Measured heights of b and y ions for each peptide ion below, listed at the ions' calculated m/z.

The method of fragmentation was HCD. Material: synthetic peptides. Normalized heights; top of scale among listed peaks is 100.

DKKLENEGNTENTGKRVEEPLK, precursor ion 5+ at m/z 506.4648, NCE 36
147.113 (100) <y1>
635.859 (95) <y11++>
357.250 (62) <y3>
528.314 (58) <y9++>
578.838 (52) <y10++>
514.754 (42) <b9++>
457.733 (31) <b8++>
700.381 (22) <y12++>
565.278 (21) <b10++>
244.129 (19) <b2>
614.351 (18) <b5>
260.197 (16) <y2>
914.458 (14) <b8>
429.222 (12) <b7++>
500.939 (12) <y13+++>
386.228 (12) <y10+++>
424.242 (10) <y11+++>
750.904 (10) <y13++>
364.701 (9) <b6++>
372.224 (9) <b3>
629.799 (6) <b11++>
435.756 (5) <y7++>
307.679 (5) <b5++>
557.960 (5) <y15+++>
728.394 (4) <b6>
352.545 (4) <y9+++>
499.803 (3) <y8++>
836.437 (3) <y15++>
1028.501 (3) <b9>
857.436 (3) <b7>
724.689 (3) <b19+++>
686.821 (3) <b12++>
807.926 (2) <y14++>
714.403 (2) <y6>
377.188 (2) <b10+++>
357.705 (2) <y6++>
538.953 (2) <y14+++>
179.128 (2) <y3++>

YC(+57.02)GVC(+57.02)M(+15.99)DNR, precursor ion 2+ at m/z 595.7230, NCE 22
867.345 (100) <y7>
324.101 (61) <b2>
514.191 (54) <y8++>
711.255 (46) <y5>
289.162 (21) <y2>
480.191 (19) <b4>
381.123 (14) <b3>
902.284 (13) <b7>
810.323 (8) <y6>
404.189 (7) <y3>
1027.375 (7) <y8>
551.224 (5) <y4>
175.119 (5) <y1>
787.257 (3) <b6>
434.176 (3) <y7++>

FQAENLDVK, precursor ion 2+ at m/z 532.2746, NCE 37
788.415 (100) <y7>
246.181 (92) <y2>
276.134 (61) <b2>
147.113 (41) <y1>
361.208 (40) <y3>
588.335 (31) <y5>
717.378 (21) <y6>
474.292 (17) <y4>
347.171 (10) <b3>
916.473 (6) <y8>
476.214 (2) <b4>
590.257 (2) <b5>

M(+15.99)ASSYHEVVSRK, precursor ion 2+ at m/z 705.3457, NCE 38
854.484 (100) <y7>
717.425 (85) <y6>
219.080 (71) <b2>
588.383 (60) <y5>
427.746 (53) <y7++>
1191.612 (43) <y10>
596.309 (39) <y10++>
1104.580 (39) <y9>
489.314 (36) <y4>
1017.548 (32) <y8>
552.793 (23) <y9++>
390.246 (21) <y3>
631.828 (20) <y11++>
306.112 (14) <b3>

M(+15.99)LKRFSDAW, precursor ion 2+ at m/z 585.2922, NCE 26
483.247 (100) <b8++>
447.729 (58) <b7++>
205.097 (54) <y1>
965.487 (41) <b8>
894.450 (29) <b7>
276.134 (25) <y2>
909.458 (25) <y7>
781.363 (18) <y6>
261.127 (13) <b2>
779.423 (7) <b6>
1022.542 (6) <y8>
692.391 (6) <b5>
455.233 (6) <y7++>
511.775 (6) <y8++>
390.215 (5) <b6++>
625.262 (3) <y5>
389.222 (3) <b3>

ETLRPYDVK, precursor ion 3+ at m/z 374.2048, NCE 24
246.181 (100) <y2>
621.324 (79) <y5>
389.216 (76) <y6++>
445.758 (44) <y7++>
147.113 (43) <y1>
311.166 (33) <y5++>
496.282 (24) <y8++>
597.336 (21) <b5>
361.208 (17) <y3>
524.271 (11) <y4>